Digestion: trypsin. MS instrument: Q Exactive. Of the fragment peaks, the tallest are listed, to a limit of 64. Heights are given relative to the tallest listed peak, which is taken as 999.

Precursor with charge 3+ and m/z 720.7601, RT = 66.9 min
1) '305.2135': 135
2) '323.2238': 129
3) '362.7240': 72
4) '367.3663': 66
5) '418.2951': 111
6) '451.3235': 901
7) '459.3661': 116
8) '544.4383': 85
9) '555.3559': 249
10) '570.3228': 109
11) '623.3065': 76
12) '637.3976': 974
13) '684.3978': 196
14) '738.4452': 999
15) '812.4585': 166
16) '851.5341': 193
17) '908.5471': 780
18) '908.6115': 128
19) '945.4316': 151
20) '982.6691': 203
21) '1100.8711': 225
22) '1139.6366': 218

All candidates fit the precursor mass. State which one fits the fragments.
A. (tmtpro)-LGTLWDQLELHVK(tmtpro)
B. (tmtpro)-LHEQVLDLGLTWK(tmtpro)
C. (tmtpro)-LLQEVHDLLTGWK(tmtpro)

B.

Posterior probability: 0.99
Fragment annotation: tag ion 305.2135; b1 418.2951; y1 451.3235; b2 555.3559; b7(2+) 570.3228; y2 637.3976; b3 684.3978; y3 738.4452; b4 812.4585; y4 851.5341; y5 908.5471; b7 1139.6366